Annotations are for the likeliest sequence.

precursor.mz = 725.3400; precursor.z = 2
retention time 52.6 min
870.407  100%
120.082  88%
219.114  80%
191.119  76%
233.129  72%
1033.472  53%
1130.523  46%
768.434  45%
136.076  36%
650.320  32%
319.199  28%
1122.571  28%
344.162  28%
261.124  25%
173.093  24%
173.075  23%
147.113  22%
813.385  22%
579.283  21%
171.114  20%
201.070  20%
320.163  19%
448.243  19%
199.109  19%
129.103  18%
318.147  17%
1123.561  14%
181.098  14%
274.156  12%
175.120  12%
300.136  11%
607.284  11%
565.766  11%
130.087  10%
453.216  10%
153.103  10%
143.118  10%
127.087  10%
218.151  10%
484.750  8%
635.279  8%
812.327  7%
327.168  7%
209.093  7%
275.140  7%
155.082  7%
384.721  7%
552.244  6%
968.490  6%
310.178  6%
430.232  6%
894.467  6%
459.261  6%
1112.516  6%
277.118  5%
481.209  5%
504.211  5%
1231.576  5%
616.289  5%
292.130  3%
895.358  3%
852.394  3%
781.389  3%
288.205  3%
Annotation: 870.41 y8 | 120.08 immonium F | 219.11 b2 | 191.12 a2 | 233.13 int PY-CO | 1033.47 y9 | 1130.52 y10 | 136.08 immonium Y | 650.32 y6 | 319.20 y3 | 261.12 int PY | 173.09 int AT | 147.11 y1 | 813.39 y7 | 579.28 y5 | 171.11 int TP-CO | 320.16 b3 | 448.24 y4 | 199.11 int TP | 129.10 y1-H2O | 318.15 int PYG | 181.10 int TP-H2O | 607.28 y11-H2O^2 | 565.77 y10^2 | 130.09 y1-NH3 | 218.15 y2 | 155.08 int AT-H2O | 552.24 int PYGYA | 430.23 y4-H2O | 1112.52 y10-H2O | 481.21 int PYGY | 1231.58 y11 | 616.29 y11^2 | 292.13 int GYA | 852.39 y8-H2O
Best hit: FATPYGYAMETAK (prob. 99%)
PTMs: none
Chemical formula: C67H96N14O20S
Mass error: +0.6 ppm
Protein match: Probable bifunctional dTTP/UTP pyrophosphatase/methyltransferase protein (ASMTL, O95671)
Position in protein: 51-63
Taxon: Homo sapiens
Precursor neutral mass: 1448.665 Da
Residues whose order the peaks leave open: F1-A2

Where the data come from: The sample analysed here came from Homo sapiens. How were the ions fragmented? By HCD.